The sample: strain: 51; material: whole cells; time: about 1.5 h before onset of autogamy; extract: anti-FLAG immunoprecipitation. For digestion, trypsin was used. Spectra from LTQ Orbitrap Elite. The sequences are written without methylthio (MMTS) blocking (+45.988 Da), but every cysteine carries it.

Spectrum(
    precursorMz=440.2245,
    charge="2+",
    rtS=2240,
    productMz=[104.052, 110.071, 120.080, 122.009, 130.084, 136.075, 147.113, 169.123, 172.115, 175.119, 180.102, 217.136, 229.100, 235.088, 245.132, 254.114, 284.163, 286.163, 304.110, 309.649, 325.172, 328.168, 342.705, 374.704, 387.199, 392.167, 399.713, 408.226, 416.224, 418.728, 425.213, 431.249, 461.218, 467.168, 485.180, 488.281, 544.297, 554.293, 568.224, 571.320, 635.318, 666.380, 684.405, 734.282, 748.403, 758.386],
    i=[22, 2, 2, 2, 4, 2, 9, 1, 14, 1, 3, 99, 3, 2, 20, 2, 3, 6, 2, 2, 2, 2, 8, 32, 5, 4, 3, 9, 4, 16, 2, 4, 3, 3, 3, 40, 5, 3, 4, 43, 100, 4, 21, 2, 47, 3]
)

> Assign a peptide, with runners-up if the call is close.
MLM[Oxidation]GNGLK
Estimated probability: 90%

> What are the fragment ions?
y6 635.318, a2 217.136, y7 748.403, y6-CH4SO 571.320, y5 488.281, y7++ 374.704, Imm-M 104.052, y7-CH4SO 684.405, b2 245.132, parent-CH4SO++ 408.226, y1 147.113, y7-CH4SO++ 342.705, b3 392.167, b3-CH4SO 328.168, y6-NH3++ 309.649

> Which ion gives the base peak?
The ion y6 gives the peak at m/z 635.318; it corresponds to the last 6 residues (MGNGLK), charge 1+.

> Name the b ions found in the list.
b2 and b3.